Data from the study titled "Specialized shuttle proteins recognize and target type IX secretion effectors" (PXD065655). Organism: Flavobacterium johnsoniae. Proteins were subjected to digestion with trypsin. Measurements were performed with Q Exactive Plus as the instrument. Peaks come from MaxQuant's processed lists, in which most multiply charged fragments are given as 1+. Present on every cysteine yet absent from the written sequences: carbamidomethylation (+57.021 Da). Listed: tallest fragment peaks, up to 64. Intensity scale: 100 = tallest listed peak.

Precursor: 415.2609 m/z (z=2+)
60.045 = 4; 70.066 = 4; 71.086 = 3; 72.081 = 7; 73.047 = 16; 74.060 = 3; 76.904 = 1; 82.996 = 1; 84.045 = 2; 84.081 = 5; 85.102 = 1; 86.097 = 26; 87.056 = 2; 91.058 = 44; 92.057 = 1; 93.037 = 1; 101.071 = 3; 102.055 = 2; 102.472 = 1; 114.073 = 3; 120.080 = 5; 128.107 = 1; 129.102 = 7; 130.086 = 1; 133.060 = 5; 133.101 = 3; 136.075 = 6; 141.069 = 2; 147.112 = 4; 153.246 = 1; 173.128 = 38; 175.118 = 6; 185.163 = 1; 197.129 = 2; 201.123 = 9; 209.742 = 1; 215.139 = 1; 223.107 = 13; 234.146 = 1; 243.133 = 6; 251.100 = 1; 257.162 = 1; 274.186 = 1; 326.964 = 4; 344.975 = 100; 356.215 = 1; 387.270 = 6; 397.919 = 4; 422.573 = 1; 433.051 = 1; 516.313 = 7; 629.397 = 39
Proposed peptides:
- TVIEIVR (confidence 0.99)
Mods: none
Chemical formula: C37H68N10O11
Calculated mass: 828.5069 Da
Cleavages seen: 5 of 6
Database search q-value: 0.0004
Source protein: Energy-dependent translational throttle protein EttA (ettA, A0A1M5SNN9)
Organism: Flavobacterium johnsoniae
Observed mass: 828.507 Da
Residues the ladder does not order: T1-V2
Labelled peaks:
- y1, 175.12
- y2, 274.19
- y3, 387.27
- y4, 516.31
- y5, 629.40
- b2, 201.12
- y2-NH3, 257.16
- a1, 74.06
- a2, 173.13
- internal IEI, 356.22
- Imm-V, 72.08
- Imm-E-H2O, 84.05
- Imm-L/I, 86.10
- Imm-E, 102.06